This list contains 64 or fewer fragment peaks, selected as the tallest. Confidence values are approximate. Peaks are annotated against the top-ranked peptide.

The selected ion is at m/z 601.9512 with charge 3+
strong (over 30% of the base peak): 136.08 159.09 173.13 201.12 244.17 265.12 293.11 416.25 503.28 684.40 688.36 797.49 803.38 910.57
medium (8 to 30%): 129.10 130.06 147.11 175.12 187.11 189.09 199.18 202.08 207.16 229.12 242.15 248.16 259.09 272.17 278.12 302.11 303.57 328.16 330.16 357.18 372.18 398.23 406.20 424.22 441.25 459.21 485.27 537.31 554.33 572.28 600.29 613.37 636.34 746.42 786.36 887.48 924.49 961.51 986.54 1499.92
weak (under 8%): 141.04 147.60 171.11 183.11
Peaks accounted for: 147.11 y1 | 248.16 y2 | 416.25 y4 | 503.28 y5 | 688.36 y7 | 803.38 y8 | 201.12 b2 | 330.16 b3 | 459.21 b4 | 572.28 b5 | 129.10 y1-H2O | 398.23 y4-H2O | 485.27 y5-H2O | 786.36 y8-NH3 | 183.11 b2-H2O | 173.13 a2 | 372.18 internal IEE | 159.09 imm W
Leading candidate: SIEELQDWDGQSPATK
Probability: 99%
Close rivals: none found
PTMs: none
Monoisotopic mass: 1802.8323 Da
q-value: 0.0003
Protein's organism: Bos taurus
Observed mass: 1802.832 Da
Order not shown by the fragments: S1-I2, Q6-W8, G10-Q11, P13-A14
Probable second peptide in the scan: YEILAANAIPK, 2+, precursor 601.84. Ions: 244.17 y2 | 293.11 b2 | 406.20 b3 | 613.37 y6 | 684.40 y7 | 797.49 y8 | 910.57 y9

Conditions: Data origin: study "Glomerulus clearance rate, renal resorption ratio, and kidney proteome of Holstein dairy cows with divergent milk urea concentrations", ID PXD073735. Material from Bos taurus was analysed. Experimental condition: strain: German Holstein; material: kidney cortex and medulla; medium: total mixed ration, 15% crude protein. The protease here was trypsin. Spectrometer: Q Exactive HF.